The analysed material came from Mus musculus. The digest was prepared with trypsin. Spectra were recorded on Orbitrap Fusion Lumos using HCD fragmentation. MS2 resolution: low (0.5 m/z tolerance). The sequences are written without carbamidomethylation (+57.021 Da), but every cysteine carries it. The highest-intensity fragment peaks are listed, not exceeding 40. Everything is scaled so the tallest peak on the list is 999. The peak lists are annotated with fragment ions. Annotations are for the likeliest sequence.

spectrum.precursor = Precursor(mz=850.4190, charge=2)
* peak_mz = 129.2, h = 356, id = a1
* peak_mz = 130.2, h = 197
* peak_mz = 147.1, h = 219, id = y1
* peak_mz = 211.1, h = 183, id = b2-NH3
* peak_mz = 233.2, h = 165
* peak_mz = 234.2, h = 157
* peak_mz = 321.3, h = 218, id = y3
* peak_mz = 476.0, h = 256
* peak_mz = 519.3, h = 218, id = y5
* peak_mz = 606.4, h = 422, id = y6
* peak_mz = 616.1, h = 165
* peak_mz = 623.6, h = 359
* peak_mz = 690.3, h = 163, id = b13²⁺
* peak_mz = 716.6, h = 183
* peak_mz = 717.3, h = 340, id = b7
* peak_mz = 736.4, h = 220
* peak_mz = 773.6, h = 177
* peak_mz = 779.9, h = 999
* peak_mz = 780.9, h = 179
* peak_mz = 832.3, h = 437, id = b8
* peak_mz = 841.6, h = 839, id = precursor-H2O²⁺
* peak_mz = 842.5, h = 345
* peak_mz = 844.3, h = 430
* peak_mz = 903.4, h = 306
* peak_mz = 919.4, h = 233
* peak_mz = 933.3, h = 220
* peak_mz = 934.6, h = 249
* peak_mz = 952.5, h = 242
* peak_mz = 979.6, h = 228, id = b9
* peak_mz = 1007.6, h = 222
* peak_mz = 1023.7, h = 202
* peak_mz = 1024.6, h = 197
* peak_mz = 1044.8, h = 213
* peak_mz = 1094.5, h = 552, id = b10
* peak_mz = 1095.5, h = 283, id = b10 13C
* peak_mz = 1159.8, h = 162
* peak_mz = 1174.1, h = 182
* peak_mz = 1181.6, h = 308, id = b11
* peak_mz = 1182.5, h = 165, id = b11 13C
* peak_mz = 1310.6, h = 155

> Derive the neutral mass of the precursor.
1698.823 Da, which is the difference m/z − 1.00728 multiplied by 2.

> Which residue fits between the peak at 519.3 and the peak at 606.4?
The distance between the peaks is 87.1, which fits the residue mass of serine (S), 87.0.

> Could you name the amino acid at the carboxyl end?
Lysine, K.

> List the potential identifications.
#1 RAVVSGFDFDSPTSSK	0.99

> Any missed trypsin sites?
1 skipped, after R1.

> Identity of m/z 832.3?
The peak at m/z 832.3 belongs to b8, i.e. the first 8 residues (RAVVSGFD), charge 1+.

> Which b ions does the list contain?
b7, b8, b9, b10, b11 and b13.

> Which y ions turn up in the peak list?
y1, y3, y5 and y6.